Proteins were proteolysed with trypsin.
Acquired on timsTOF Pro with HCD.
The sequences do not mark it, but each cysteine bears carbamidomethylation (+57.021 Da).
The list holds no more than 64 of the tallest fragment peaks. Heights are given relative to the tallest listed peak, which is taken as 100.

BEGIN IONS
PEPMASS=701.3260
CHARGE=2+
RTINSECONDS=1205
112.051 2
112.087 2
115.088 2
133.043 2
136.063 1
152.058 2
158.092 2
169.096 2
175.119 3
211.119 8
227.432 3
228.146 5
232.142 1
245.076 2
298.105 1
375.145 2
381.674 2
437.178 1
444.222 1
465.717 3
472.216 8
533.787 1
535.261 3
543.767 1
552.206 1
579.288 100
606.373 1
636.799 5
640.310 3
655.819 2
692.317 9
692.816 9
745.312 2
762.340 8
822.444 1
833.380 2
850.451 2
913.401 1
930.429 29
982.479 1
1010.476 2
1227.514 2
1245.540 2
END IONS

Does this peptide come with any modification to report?
No, none to report.

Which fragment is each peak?
y1 +R = 175.119; y2 +G = 232.142; y4 +CC = 552.206; y6 +PL = 762.340; y6²⁺ = 381.674; y7 +A = 833.380; y8 +P = 930.429; y8²⁺ = 465.717; y9²⁺ +R = 543.767; y10²⁺ +A = 579.288; y11²⁺ +D = 636.799; b2 +ED = 245.076; b4 +AR = 472.216; b6 +PA = 640.310; b8 +PL = 850.451; b9 +C = 1010.476; b11 +CG = 1227.514; y1-NH3 = 158.092; y3-NH3 = 375.145; y6-NH3 = 745.312; y8-NH3 = 913.401; y9-NH3²⁺ = 535.261; b3-H2O = 298.105; a4 = 444.222; a8 = 822.444; a9 = 982.479; precursor-H2O²⁺ = 692.317; precursor-NH3²⁺ = 692.816; int PA = 169.096; int AR = 228.146; immonium R-NH3 = 112.087; immonium C(cam) = 133.043

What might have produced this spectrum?
EDARPAPLCCGR
Assignment confidence: 99%
Runners-up: none in contention